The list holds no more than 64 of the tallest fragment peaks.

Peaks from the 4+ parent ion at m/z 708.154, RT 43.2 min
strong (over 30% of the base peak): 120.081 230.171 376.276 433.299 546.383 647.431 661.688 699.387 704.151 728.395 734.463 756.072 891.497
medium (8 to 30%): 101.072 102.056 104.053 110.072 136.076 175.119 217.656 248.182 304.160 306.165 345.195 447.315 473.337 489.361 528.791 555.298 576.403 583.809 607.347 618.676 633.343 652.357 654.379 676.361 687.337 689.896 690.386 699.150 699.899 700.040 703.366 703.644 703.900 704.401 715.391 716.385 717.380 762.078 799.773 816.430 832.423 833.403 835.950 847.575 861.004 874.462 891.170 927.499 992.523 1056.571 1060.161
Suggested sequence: [TMT6plex]-DYEK[TMT6plex]DK[TMT6plex]VC[Carbamidomethyl]QELSTLGK[TMT6plex] - firm, 99%
Mods: a TMT 6/10/11-plex tag on the N-terminus, a TMT 6/10/11-plex tag on K4, a TMT 6/10/11-plex tag on K6, carbamidomethylation on C8 and a TMT 6/10/11-plex tag on K16 | Share of listed intensity explained: 52% | Cleavages seen: 9 of 15 | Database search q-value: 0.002 | Protein match: Vitamin D-binding protein (Gc, P04276) | Position in protein: 22-37 | Taxon: Rattus norvegicus | Precursor neutral mass: 2828.587 Da
Matched peaks:
ion	m/z
y1 +K[TMT6plex]	376.276
y2 +G	433.299
y3 +L	546.383
y4 +T	647.431
y5 +S	734.463
y11++	861.004
b1 +[TMT6plex]-D	345.195
b5++	555.298
b9+++	618.676
b10+++ +E	661.688
b11+++ +L	699.387
b12+++ +S	728.395
b13+++ +T	762.078
b14+++ +L	799.773
parent-H2O++++	703.644
parent-NH3++++	703.900
Imm-Q	101.072
Imm-E	102.056
Imm-Y	136.076
tag ion	230.171
parent-NH3++++ iso1	704.151
parent-NH3++++ iso2	704.401

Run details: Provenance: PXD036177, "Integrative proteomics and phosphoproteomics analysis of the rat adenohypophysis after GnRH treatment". The sample was taken from Rattus norvegicus. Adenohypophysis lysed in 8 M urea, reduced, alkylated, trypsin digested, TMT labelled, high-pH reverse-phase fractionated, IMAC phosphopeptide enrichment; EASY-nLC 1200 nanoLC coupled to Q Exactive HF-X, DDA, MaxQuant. Sample conditions: material: adenohypophysis; multiplexed conditions: negative control and GnRH (gonadorelin) treated. Proteolysis was carried out with trypsin. Ion dissociation was performed by HCD.